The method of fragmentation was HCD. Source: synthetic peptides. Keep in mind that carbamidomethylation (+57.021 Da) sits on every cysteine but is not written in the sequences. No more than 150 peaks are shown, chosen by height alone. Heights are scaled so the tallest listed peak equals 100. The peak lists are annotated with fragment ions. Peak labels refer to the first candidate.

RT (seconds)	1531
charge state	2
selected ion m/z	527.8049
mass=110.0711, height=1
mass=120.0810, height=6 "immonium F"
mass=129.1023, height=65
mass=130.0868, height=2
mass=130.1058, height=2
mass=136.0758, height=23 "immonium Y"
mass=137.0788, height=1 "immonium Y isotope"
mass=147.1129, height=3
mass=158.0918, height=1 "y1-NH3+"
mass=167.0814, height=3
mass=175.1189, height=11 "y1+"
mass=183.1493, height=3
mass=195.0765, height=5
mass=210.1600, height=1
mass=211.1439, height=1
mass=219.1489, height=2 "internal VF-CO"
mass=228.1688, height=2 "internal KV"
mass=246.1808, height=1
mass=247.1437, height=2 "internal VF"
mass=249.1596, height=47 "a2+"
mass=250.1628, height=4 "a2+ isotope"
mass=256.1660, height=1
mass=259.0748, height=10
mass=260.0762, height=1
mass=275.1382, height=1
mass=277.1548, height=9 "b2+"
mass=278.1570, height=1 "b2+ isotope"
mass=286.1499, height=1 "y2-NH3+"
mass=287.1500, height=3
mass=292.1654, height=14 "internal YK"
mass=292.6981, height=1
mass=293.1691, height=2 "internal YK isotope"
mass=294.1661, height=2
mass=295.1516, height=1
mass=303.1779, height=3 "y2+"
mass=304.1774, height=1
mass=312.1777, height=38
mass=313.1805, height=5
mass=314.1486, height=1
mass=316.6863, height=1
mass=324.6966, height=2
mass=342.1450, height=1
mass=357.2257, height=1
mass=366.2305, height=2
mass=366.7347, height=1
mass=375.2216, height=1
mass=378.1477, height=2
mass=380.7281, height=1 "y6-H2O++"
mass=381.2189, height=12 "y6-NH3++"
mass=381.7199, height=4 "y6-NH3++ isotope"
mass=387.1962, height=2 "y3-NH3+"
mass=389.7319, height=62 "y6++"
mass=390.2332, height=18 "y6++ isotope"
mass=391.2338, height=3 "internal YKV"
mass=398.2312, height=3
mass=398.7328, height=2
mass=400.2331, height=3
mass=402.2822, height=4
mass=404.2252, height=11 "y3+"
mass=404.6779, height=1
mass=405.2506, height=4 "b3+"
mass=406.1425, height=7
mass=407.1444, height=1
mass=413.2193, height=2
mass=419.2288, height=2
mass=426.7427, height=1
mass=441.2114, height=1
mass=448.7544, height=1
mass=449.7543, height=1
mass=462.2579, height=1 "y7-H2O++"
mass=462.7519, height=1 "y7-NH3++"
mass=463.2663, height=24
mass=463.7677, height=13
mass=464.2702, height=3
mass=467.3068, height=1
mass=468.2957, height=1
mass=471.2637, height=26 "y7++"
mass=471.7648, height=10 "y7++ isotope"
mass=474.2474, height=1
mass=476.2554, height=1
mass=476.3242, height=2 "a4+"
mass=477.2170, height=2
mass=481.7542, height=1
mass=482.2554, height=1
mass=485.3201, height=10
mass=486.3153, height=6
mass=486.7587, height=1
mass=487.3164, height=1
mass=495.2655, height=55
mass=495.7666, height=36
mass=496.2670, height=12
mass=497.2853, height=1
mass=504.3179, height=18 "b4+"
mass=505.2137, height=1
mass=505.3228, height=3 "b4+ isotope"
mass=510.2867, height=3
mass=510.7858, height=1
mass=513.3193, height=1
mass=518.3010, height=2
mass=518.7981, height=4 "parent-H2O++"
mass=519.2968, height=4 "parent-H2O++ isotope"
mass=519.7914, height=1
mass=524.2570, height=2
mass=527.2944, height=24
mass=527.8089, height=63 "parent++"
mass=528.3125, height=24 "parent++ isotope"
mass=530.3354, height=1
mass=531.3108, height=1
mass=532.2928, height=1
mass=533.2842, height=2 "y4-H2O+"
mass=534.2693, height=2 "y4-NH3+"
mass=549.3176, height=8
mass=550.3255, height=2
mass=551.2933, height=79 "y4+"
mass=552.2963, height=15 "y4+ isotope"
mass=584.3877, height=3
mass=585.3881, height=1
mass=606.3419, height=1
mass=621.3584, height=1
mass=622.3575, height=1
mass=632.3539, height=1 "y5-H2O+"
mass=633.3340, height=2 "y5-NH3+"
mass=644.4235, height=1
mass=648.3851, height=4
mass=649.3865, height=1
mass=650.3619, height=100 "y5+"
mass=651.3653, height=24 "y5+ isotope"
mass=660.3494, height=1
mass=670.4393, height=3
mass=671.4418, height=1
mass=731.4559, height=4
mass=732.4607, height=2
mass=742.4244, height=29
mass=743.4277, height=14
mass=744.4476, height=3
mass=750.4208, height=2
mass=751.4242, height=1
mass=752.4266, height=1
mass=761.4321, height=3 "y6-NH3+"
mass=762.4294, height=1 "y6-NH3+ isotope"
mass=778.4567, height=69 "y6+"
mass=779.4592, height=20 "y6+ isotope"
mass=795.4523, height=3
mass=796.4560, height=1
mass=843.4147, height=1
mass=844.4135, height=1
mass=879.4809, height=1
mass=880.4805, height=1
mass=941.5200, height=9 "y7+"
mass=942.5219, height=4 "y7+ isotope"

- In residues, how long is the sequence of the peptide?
  8 residues long.

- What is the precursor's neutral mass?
  Mass (neutral) 1053.595 Da, computed as (m/z − 1.00728) × 2.

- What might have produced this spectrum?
  LYKVFTQR
Chance of being right: 0.99

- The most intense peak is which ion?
  What appears at m/z 650.3619 is y5+, namely the last 5 residues (VFTQR), charge 1+.

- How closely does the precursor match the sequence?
  The calculated m/z is 527.8058, so the error is -1.8 ppm.